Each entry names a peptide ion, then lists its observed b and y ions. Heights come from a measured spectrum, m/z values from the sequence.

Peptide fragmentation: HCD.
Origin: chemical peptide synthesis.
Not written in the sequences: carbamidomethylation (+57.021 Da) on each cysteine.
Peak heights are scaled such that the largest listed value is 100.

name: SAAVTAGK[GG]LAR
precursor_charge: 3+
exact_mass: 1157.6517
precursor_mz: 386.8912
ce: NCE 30
ms2:
  159.0764: 72  # b2
  175.1190: 23  # y1
  230.1135: 31  # b3
  246.1561: 23  # y2
  301.1927: 13  # y4++
  329.1819: 4  # b4
  329.7034: 12  # y5++
  359.2401: 40  # y3
  365.2219: 13  # y6++
  415.7458: 26  # y7++
  430.2296: 2  # b5
  465.2800: 5  # y8++
  500.7986: 1  # y9++
  601.3780: 22  # y4
  658.3995: 91  # y5
  729.4366: 66  # y6
  830.4843: 100  # y7
  929.5527: 3  # y8

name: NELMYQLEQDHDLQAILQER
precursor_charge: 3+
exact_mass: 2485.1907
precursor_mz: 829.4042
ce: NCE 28
ms2:
  175.1190: 7  # y1
  244.0928: 63  # b2
  357.1768: 70  # b3
  432.2201: 7  # y3
  488.2173: 13  # b4
  545.3042: 20  # y4
  651.2807: 2  # b5
  658.3882: 11  # y5
  669.3441: 4  # y11++
  729.4254: 20  # y6
  733.3734: 7  # y12++
  797.8947: 20  # y13++
  854.4366: 39  # y14++
  857.4839: 9  # y7
  918.4659: 28  # y15++
  970.5680: 7  # y8
  999.9976: 100  # y16++
  1065.5178: 74  # y17++
  1085.5950: 7  # y9
  1122.0599: 59  # y18++
  1222.6538: 7  # y10

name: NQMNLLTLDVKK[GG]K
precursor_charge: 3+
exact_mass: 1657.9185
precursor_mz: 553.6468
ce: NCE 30
ms2:
  147.1128: 13  # y1
  243.1088: 36  # b2
  308.7107: 6  # y4++
  366.2242: 3  # y5++
  374.1493: 7  # b3
  422.7662: 7  # y6++
  473.2900: 31  # y7++
  517.3456: 11  # y3
  529.8320: 44  # y8++
  586.3741: 28  # y9++
  601.2762: 5  # b5
  616.4141: 14  # y4
  643.3956: 73  # y10++
  708.9158: 100  # y11++
  731.4410: 21  # y5
  772.9451: 7  # y12++
  844.5251: 21  # y6
  945.5728: 46  # y7
  1058.6569: 18  # y8
  1171.7408: 4  # y9

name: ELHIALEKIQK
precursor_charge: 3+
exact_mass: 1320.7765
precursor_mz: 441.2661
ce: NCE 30
ms2:
  147.1128: 100  # y1
  243.1339: 16  # b2
  258.6788: 18  # y4++
  275.1714: 36  # y2
  323.2001: 5  # y5++
  379.7422: 18  # y6++
  380.1928: 61  # b3
  388.2554: 68  # y3
  415.2607: 59  # y7++
  467.7715: 9  # b8++
  471.8028: 45  # y8++
  493.2769: 20  # b4
  516.3504: 59  # y4
  540.3322: 86  # y9++
  564.3140: 55  # b5
  588.3428: 23  # b10++
  645.3930: 68  # y5
  677.3981: 18  # b6
  758.4771: 30  # y6
  806.4407: 7  # b7
  829.5142: 59  # y7
  934.5356: 5  # b8
  942.5983: 16  # y8

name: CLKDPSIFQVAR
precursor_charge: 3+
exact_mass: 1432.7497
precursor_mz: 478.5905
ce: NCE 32
ms2:
  175.1190: 19  # y1
  237.1452: 1  # y4++
  246.1561: 17  # y2
  274.1220: 9  # b2
  307.6520: 2  # b5++
  310.6794: 9  # y5++
  345.2245: 52  # y3
  351.1680: 5  # b6++
  402.2169: 5  # b3
  473.2831: 71  # y4
  517.2439: 29  # b4
  614.2966: 2  # b5
  620.3515: 100  # y5
  630.3263: 3  # b11++
  701.3287: 36  # b6
  733.4355: 12  # y6
  814.4128: 21  # b7
  820.4676: 2  # y7
  917.5203: 1  # y8
  961.4811: 2  # b8

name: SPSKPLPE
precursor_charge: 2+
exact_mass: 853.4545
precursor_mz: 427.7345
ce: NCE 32
ms2:
  148.0604: 2  # y1
  185.0921: 17  # b2
  245.1132: 100  # y2
  249.1396: 1  # b5++
  272.1241: 2  # b3
  354.2080: 2  # b7++
  358.1973: 1  # y3
  384.2185: 34  # y7++
  400.2191: 5  # b4
  455.2500: 13  # y4
  497.2718: 4  # b5
  583.3450: 6  # y5
  610.3559: 16  # b6
  670.3770: 23  # y6
  767.4298: 4  # y7

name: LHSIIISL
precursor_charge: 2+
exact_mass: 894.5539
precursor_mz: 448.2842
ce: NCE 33
ms2:
  110.0706: 11  # H immonium
  132.1019: 67  # y1
  219.1339: 100  # y2
  251.1503: 48  # b2
  332.2180: 1  # y3
  338.1823: 47  # b3
  382.7369: 3  # b7++
  451.2664: 64  # b4
  564.3504: 76  # b5
  677.4344: 13  # b6
  764.4665: 3  # b7

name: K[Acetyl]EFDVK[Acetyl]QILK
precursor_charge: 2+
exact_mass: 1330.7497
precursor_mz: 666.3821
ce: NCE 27
ms2:
  147.1128: 14  # y1
  260.1969: 11  # y2
  300.1554: 54  # b2
  373.2809: 6  # y3
  447.2238: 16  # b3
  501.3395: 10  # y4
  516.8080: 3  # y8++
  562.2507: 12  # b4
  661.3192: 7  # b5
  671.4450: 25  # y5
  770.5134: 11  # y6
  831.4247: 7  # b6
  885.5404: 31  # y7
  959.4833: 4  # b7
  1032.6088: 100  # y8
  1072.5674: 7  # b8
  1161.6514: 21  # y9